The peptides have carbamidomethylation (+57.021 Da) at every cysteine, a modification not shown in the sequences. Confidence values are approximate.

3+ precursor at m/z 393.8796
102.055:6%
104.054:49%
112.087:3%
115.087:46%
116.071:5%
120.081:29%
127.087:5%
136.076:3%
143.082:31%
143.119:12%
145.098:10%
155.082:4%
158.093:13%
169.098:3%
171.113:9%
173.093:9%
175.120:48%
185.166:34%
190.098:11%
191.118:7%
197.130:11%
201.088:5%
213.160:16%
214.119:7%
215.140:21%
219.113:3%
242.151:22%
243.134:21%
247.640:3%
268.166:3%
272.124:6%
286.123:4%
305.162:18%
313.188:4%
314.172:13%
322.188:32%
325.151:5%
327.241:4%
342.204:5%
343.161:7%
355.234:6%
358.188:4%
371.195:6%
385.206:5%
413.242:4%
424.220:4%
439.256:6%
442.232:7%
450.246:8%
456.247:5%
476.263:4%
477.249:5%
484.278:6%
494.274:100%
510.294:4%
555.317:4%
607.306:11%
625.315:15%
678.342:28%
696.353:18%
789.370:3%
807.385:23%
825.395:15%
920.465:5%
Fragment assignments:
y4 494.274
imm M 104.054
y1 175.120
a2 115.087
internal VL-CO 185.166
y2 322.188
b2 143.082
imm F 120.081
y6-H2O 678.342
y7-H2O 807.385
b3 242.151
internal LE-CO 215.140
internal LE 243.134
y2-NH3 305.162
y6 696.353
internal VL 213.160
y5 625.315
y7 825.395
internal LEA 314.172
y1-NH3 158.093
internal AV-CO 143.119
y5-H2O 607.306
internal TA-CO 145.098
internal TA 173.093
internal AV 171.113
internal AF-CO 191.118
b4 355.234
b5 484.278
imm E 102.055
y8-H2O 920.465
internal VLE 342.204
internal EA 201.088
y4-NH3 477.249
internal TA-H2O 155.082
internal AVLE 413.242
b6 555.317
a4 327.241
y4-H2O 476.263
imm R-NH3 112.087
y4(2+) 247.640
internal AF 219.113
Rank 1: AAVLEAMTAFR [0.99]
Monoisotopic mass: 1178.6118 Da
Bonds covered: 8 of 10
Organism: Homo sapiens

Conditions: The sample was taken from Homo sapiens. Conditions of this sample: method: Q Exactive, LC-MS/MS. Digest: trypsin. Ion dissociation was performed by HCD.